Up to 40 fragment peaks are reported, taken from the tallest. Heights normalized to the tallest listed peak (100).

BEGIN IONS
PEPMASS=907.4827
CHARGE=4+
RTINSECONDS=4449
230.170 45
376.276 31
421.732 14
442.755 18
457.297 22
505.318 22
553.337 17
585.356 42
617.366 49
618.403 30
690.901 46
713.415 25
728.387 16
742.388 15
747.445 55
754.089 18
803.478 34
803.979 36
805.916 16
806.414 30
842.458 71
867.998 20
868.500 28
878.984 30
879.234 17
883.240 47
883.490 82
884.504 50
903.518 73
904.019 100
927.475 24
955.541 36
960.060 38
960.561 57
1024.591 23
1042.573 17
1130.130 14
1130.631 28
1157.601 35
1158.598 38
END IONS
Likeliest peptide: [TMT6plex]-NLQQEISDLT[Phospho]EQIAEGGK[TMT6plex]HIHELEK[TMT6plex]
Assignment confidence: very high
Lower-ranked matches: none in contention
PTMs: a TMT 6/10/11-plex tag on the N-terminus, phosphorylation on T10, a TMT 6/10/11-plex tag on K18 and a TMT 6/10/11-plex tag on K25 | Calculated monoisotopic mass: 3625.8961 Da | Neutral mass: 3625.902 Da | Order taken from the database: N1-L2, L9-Q12, G16-I20
Fragment ions: 904.019 is y12++ 13C, 903.518 is y12++, 842.458 is b5, 960.561 is y13++ 13C, 747.445 is y4, 884.504 is y5, 230.170 is cleaved tag, 585.356 is b3, 960.060 is y13++, 1158.598 is b8 13C, 803.979 is y10++ 13C, 955.541 is b6, 1157.601 is b8, 803.478 is y10++, 376.276 is y1, 618.403 is y3, 1130.631 is y16-H3PO4++ 13C, 868.500 is y11++ 13C, 713.415 is b4, 457.297 is b2, 505.318 is y2, 867.998 is y11++, 442.755 is y5++, 1042.573 is b7, 1130.130 is y16-H3PO4++

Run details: In terms of species, the sample is from Mus musculus. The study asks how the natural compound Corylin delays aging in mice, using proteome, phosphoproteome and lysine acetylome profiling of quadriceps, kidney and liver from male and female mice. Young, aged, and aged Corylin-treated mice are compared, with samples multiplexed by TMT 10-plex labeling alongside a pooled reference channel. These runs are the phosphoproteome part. Sample conditions: strain: C57BL/6J; material: quadriceps muscle; extract: TiO2 phosphopeptide enrichment (acetyl-lysine flow-through); sex: male; mixed groups: young, aged, aged + Corylin, pooled reference. The protease here was trypsin. Mass spectrometer: Orbitrap Fusion Lumos.